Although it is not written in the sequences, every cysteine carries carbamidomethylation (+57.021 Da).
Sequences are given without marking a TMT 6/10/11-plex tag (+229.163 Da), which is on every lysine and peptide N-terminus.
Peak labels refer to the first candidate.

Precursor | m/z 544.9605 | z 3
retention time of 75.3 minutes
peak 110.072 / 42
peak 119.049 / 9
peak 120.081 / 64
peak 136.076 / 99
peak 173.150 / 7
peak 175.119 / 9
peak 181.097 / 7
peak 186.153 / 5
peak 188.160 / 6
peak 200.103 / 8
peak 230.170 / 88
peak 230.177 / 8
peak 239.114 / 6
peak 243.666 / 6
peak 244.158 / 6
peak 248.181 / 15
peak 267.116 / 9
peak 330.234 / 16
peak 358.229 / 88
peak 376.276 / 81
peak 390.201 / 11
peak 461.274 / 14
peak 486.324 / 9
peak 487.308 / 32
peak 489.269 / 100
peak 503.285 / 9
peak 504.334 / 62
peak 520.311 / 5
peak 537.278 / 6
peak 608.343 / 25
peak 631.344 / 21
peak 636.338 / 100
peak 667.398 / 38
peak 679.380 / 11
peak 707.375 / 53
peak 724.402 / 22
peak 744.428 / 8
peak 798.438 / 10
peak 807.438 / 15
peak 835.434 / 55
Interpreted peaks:
y1: 376.276
y2: 504.334
y3: 667.398
y4: 798.438
b1: 358.229
b2: 489.269
b3: 636.338
b4: 707.375
b5: 835.434
y2-H2O: 486.324
y2-NH3: 487.308
y2-NH3^2+: 244.158
a1: 330.234
a2: 461.274
a3: 608.343
a4: 679.380
a5: 807.438
int(AQ): 200.103
imm F: 120.081
imm Y: 136.076
intact tag: 230.170
Call: QMFAQMYQK, almost certain
Molecular formula: C68[13C]8H119N15[15N]2O18S2
Theoretical neutral mass: 1631.8570 Da
Mass error: +1.7 ppm
Explained intensity: 82%
Species: Homo sapiens
Order not fixed by the main ion series: none

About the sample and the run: Biological source: Homo sapiens. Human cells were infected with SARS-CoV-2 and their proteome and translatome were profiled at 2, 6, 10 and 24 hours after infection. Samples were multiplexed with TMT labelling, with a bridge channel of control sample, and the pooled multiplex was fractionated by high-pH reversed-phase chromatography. The sample: run type: fraction series; material: cells; fraction: 8. Digest: trypsin. Data were collected with HCD fragmentation on Q Exactive HF.